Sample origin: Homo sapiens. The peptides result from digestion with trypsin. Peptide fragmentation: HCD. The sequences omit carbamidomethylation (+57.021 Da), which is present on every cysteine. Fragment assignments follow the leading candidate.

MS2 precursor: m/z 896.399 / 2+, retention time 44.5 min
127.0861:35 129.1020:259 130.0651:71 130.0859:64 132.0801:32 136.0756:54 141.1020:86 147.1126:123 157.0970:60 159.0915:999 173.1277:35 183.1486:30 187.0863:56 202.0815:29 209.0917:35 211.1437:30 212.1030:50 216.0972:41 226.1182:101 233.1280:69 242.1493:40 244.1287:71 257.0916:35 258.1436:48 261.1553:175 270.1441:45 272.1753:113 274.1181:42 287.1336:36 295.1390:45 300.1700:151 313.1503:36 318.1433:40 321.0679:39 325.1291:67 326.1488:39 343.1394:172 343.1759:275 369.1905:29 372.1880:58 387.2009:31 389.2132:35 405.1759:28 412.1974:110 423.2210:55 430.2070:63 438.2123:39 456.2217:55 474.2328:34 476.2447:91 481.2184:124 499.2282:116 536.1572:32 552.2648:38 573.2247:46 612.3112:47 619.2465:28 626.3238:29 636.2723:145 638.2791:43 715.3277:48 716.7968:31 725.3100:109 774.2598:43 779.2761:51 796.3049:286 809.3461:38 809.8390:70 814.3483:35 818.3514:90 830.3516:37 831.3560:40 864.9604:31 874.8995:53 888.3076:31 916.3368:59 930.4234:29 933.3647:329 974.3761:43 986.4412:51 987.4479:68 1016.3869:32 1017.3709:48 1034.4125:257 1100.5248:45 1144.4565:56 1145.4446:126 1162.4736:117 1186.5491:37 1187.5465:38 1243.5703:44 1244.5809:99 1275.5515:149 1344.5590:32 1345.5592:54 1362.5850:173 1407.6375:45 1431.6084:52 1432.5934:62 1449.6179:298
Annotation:
129.1020: a1
130.0859: y1-NH3
147.1126: y1
157.0970: b1
159.0915: W immonium
216.0972: int SQ
242.1493: int LQ
244.1287: y2-NH3
261.1553: y2
274.1181: int WS
321.0679: int CC
343.1759: b2
372.1880: y3-NH3
389.2132: y3
412.1974: b3-H2O
430.2070: b3
474.2328: int WSSL
476.2447: y4
499.2282: b4-H2O
536.1572: int CCSQ
573.2247: y9-NH3²⁺
612.3112: b5-H2O
619.2465: y5-NH3
636.2723: y5
638.2791: y10²⁺
716.7968: y12-NH3²⁺
725.3100: y12²⁺
779.2761: y6-NH3
796.3049: y6
809.3461: y13-H2O²⁺
809.8390: y13-NH3²⁺
818.3514: y13²⁺
916.3368: y7-NH3
933.3647: y7
1034.4125: y8
1144.4565: y9-H2O
1145.4446: y9-NH3
1162.4736: y9
1275.5515: y10
1345.5592: y11-NH3
1362.5850: y11
1431.6084: y12-H2O
1432.5934: y12-NH3
1449.6179: y12
ID: (carb)-LWSSLQTHCCSQNK, probability 99%
PTMs: carbamylation on the N-terminus
Chemical formula: C73H114N24O25S2
Monoisotopic mass: 1790.7828 Da
Bonds covered: 13 of 13
Taxon: Homo sapiens
Observed mass: 1790.783 Da
Order taken from the database: none